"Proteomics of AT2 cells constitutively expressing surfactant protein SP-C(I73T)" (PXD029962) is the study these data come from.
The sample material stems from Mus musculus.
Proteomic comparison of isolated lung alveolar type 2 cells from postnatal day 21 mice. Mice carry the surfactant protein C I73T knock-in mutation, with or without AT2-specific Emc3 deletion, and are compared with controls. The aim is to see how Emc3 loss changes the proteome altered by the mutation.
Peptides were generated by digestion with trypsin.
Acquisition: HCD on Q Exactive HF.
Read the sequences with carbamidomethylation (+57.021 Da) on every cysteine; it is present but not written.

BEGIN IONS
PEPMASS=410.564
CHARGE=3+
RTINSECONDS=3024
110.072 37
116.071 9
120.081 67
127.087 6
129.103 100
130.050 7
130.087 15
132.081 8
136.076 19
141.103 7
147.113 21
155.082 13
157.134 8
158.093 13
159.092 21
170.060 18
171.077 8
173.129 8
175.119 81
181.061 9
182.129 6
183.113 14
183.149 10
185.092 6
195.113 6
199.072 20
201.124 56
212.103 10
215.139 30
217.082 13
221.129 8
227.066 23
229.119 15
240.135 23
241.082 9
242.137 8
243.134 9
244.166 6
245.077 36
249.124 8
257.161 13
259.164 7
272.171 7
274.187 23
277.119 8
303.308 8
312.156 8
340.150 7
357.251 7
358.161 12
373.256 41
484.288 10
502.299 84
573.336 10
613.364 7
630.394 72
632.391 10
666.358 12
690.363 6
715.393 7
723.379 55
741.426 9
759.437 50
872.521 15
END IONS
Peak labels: y4 502.299, y1 175.119, y5 630.394, y6 759.437, y3 373.256, a2 215.139, y2 274.187, y7 872.521, y2-NH3 257.161, y1-NH3 158.093, b3 358.161, y4-H2O 484.288, y6-H2O 741.426, b2 243.134, b3-H2O 340.150, y5-NH3 613.364
Likeliest peptide: IEDLEKEVVR - firm, 99%
Elemental formula: C53H92N14O19; Calculated mass: 1228.6663 Da; Explained intensity: 37%; Bonds covered: 8 of 9; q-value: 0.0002; Protein match: PRKC apoptosis WT1 regulator protein (Pawr, Q925B0); Neutral mass: 1228.670 Da; Order taken from the database: I1-E2